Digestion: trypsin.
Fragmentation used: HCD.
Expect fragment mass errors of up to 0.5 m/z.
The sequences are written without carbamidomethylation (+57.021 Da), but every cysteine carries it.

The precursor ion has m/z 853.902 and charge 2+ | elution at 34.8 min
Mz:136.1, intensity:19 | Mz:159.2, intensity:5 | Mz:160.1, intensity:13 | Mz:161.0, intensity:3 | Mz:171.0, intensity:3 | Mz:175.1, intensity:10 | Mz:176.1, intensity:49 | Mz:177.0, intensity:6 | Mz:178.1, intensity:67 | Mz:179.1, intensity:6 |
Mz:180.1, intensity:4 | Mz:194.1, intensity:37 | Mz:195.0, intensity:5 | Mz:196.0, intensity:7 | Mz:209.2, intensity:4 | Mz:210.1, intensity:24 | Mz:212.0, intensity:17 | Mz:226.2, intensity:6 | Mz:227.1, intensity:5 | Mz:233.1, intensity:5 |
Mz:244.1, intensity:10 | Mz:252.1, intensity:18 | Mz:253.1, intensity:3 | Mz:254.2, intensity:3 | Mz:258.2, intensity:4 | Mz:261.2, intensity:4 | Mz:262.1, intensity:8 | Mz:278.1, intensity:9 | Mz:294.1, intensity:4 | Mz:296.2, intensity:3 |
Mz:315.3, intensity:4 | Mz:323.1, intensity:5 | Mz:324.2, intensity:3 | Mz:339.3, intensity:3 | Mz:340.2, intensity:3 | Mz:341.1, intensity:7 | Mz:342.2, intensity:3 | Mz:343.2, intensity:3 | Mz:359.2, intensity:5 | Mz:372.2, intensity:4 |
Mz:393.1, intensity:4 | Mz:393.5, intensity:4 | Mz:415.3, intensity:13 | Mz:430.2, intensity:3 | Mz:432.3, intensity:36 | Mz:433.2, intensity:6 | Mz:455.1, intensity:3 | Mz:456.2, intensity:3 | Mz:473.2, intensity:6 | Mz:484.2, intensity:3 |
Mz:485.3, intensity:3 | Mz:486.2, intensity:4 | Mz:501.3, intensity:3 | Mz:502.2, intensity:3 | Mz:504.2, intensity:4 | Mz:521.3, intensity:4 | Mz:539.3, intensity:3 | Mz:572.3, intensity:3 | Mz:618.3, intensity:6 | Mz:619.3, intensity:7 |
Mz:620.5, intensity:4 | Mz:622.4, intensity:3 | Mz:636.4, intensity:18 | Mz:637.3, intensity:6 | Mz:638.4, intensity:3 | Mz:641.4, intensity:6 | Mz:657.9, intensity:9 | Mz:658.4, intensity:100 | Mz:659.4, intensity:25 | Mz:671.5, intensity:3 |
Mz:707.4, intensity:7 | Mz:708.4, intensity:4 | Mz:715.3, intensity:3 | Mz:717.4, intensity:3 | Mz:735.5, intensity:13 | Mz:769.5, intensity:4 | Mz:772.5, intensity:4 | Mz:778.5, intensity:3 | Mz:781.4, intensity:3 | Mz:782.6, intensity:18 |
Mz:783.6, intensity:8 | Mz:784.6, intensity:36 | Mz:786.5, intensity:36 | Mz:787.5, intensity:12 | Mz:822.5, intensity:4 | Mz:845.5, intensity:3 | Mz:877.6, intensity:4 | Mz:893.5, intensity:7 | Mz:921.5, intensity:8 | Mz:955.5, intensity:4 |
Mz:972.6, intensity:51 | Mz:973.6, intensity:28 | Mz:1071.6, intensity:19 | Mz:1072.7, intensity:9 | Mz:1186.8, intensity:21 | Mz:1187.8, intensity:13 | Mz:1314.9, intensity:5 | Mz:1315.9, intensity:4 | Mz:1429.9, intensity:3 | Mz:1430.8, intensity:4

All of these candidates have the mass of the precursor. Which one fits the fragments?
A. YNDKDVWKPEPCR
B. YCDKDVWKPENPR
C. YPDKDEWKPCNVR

A, i.e. YNDKDVWKPEPCR.

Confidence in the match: firm
Annotated peaks: 159.2 -> imm(W) | 175.1 -> y1 | 261.2 -> b2-17 | 278.1 -> b2 | 415.3 -> y3-17 | 432.3 -> y3 | 433.2 -> y3 isotope | 504.2 -> b4-17 | 521.3 -> b4 | 618.3 -> b5-18 | 619.3 -> b5-17 | 636.4 -> b5 | 637.3 -> b5 isotope | 641.4 -> y5-17 | 657.9 -> y10^2 | 658.4 -> y5 | 659.4 -> y5 isotope | 707.4 -> a6 | 717.4 -> b6-18 | 735.5 -> b6 | 769.5 -> y6-17 | 772.5 -> y12^2 | 786.5 -> y6 | 787.5 -> y6 isotope | 893.5 -> a7 | 921.5 -> b7 | 955.5 -> y7-17 | 972.6 -> y7 | 973.6 -> y7 isotope | 1071.6 -> y8 | 1072.7 -> y8 isotope | 1186.8 -> y9 | 1187.8 -> y9 isotope | 1314.9 -> y10 | 1315.9 -> y10 isotope | 1429.9 -> y11